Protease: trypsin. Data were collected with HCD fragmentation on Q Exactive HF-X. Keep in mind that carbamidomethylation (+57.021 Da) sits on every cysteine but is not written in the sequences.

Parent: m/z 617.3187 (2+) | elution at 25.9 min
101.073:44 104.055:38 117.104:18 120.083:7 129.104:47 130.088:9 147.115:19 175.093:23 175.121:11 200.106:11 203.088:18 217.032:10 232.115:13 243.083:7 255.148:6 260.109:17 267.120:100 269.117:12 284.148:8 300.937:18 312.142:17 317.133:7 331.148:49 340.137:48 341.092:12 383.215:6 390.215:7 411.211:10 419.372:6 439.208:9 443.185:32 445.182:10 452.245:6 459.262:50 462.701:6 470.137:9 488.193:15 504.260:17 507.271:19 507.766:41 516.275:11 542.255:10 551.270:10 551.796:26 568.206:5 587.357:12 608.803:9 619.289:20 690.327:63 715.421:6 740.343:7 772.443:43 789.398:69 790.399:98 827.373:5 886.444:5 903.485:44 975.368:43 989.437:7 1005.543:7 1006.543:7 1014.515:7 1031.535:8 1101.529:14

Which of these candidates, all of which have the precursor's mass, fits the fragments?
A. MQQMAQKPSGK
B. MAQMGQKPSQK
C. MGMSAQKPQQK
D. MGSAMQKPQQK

The answer is B, MAQMGQKPSQK. Compare the matched b and y ions: 4 for A, 12 for B, 2 for C and 2 for D.

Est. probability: 0.99
Ions assigned:
m/z 101.073: Q immonium
m/z 104.055: M immonium
m/z 129.104: y1-H2O
m/z 130.088: y1-NH3
m/z 147.115: y1
m/z 175.093: a2
m/z 203.088: b2
m/z 317.133: internal QMG
m/z 331.148: b3
m/z 452.245: y8^2
m/z 459.262: y4
m/z 507.271: y9-H2O^2
m/z 507.766: y9-NH3^2
m/z 516.275: y9^2
m/z 551.796: y10^2
m/z 587.357: y5
m/z 608.803: p-NH3^2
m/z 715.421: y6
m/z 772.443: y7
m/z 903.485: y8
m/z 1014.515: y9-NH3
m/z 1031.535: y9